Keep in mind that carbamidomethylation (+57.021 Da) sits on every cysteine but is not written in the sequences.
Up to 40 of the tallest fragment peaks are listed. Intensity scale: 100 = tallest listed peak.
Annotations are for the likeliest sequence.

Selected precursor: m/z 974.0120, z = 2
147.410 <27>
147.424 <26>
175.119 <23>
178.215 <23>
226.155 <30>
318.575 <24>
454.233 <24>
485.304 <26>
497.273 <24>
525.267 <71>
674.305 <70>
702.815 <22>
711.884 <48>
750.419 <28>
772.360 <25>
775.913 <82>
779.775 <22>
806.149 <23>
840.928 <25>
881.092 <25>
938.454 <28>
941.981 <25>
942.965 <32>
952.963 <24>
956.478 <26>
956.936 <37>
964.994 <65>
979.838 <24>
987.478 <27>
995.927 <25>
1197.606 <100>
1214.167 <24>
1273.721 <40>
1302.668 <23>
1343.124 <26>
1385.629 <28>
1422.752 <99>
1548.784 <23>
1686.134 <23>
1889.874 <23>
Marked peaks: 175.12 is y1 +R | 674.31 is y6 | 987.48 is y9 +AIE | 1197.61 is y11 +PI | 1422.75 is y13 +PK | 711.88 is y13++ | 775.91 is y15++ +GA | 454.23 is b5 | 525.27 is b6 +A | 750.42 is b8 +PK | 1273.72 is b13 | 497.27 is a6 | 226.16 is int(PK)
Proposed peptide: GPLEGAPKPIAIEPCAGNR - 90%
Formula: C84H139N25O26S; Error: +2.6 ppm; Share of listed intensity explained: 48%; Cleavages seen: 7 of 18; Observed mass: 1946.009 Da

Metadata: Experimental condition: run type: standard. For these spectra the fragmentation method was HCD. Origin: chemical peptide synthesis.